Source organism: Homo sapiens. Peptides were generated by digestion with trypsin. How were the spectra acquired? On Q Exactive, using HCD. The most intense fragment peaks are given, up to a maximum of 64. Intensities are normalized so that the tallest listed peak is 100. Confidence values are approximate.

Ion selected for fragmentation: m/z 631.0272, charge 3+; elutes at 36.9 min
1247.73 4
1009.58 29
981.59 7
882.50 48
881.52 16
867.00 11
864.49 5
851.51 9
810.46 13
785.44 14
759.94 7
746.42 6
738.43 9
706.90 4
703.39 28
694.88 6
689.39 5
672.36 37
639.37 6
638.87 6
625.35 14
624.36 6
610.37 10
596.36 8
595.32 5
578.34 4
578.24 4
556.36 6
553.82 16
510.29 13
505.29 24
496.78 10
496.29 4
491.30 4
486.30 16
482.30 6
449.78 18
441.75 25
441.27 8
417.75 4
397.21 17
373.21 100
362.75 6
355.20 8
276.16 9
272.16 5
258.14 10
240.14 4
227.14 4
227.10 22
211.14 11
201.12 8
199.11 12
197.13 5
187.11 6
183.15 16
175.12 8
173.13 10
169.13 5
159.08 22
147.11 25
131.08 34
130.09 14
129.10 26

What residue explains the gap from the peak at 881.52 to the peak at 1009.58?
The spacing comes out at 128.06. That corresponds to glutamine (Q), residue mass 128.06.

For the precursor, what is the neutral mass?
Take the m/z, subtract 1.00728, multiply what remains by 3, and you get 1890.060 Da.

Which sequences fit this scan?
SALKRPVEQPLGEIPEK (confidence 0.99)

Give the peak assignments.
m/z 129.10: y1-H2O
m/z 130.09: y1-NH3
m/z 131.08: a2
m/z 147.11: y1
m/z 159.08: b2
m/z 169.13: int(PV-CO)
m/z 183.15: int(PL-CO)
m/z 187.11: y3++
m/z 197.13: int(PV)
m/z 199.11: int(PE-CO)
m/z 211.14: int(PL)
m/z 227.10: int(PE)
m/z 258.14: y2-H2O
m/z 272.16: b3
m/z 276.16: y2
m/z 355.20: y3-H2O
m/z 373.21: y3
m/z 397.21: int(PLGE)
m/z 441.27: b8++
m/z 441.75: y8++
m/z 486.30: y4
m/z 496.29: b9-H2O++
m/z 496.78: b9-NH3++
m/z 505.29: b9++
m/z 510.29: int(PLGEI)
m/z 553.82: b10++
m/z 556.36: b5
m/z 578.34: y15+++
m/z 610.37: b11++
m/z 625.35: p-NH3+++
m/z 638.87: b12++
m/z 639.37: b12++ iso1
m/z 672.36: y6
m/z 694.88: b13-NH3++
m/z 703.39: b13++
m/z 746.42: y13++
m/z 759.94: b14++
m/z 785.44: y7
m/z 810.46: y14++
m/z 864.49: b8-NH3
m/z 867.00: y15++
m/z 881.52: b8
m/z 882.50: y8
m/z 981.59: a9
m/z 1009.58: b9